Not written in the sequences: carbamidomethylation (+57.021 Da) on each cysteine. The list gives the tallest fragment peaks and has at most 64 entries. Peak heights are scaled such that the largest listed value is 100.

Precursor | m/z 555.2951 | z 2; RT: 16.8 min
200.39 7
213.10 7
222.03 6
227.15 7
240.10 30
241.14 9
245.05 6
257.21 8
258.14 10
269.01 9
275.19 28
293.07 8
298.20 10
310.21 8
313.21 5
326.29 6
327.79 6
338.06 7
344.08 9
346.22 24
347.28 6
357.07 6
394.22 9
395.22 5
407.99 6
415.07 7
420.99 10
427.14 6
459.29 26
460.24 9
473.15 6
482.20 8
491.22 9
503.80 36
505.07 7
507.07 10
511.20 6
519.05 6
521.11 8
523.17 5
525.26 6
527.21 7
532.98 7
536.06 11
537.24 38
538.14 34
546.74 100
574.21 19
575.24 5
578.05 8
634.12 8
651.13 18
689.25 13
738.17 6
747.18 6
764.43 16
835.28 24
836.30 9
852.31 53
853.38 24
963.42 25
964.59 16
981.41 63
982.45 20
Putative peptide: KEYDDIAKK, probability 0.99
Elemental formula: C49H80N12O17 | Error: -0.7 ppm | Matched intensity: 53% | Bond coverage: 8 of 8 | Protein match: ATP-dependent protease PrkA (prkA, P39134) | Position in protein: 466-474 | Species: Bacillus subtilis | Order not fixed by the main ion series: none
Ion assignments: y2 +KK at 275.19, y3 +A at 346.22, y4 +I at 459.29, y5 +D at 574.21, y6 +D at 689.25, y7 +Y at 852.31, y8 +E at 981.41, y8++ at 491.22, b2 +KE at 258.14, b3 +Y at 420.99, b4 +D at 536.06, b5 +D at 651.13, b6 +I at 764.43, b7 +A at 835.28, b8 +K at 963.42, y2-H2O at 257.21, b2-H2O at 240.10, b4-NH3 at 519.05, b5-NH3 at 634.12, b6-NH3 at 747.18, b8++ or y8-H2O++ at 482.20, y4 13C at 460.24, y5 13C at 575.24, b7 13C at 836.30, y7 13C at 853.38, b8 13C at 964.59, y8 13C at 982.45

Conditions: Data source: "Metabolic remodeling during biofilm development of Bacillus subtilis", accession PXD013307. Sample: Bacillus subtilis subsp. subtilis NCIB 3610 = ATCC 6051 = DSM 10. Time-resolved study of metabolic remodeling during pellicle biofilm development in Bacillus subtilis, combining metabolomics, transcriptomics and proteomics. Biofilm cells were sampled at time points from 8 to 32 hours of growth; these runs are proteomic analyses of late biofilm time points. Sample details: strain: NCIB 3610; material: pellicle biofilm cells; time: 28 h. Protease: trypsin. Dissociation method: HCD. Expect fragment mass errors of up to 0.5 m/z.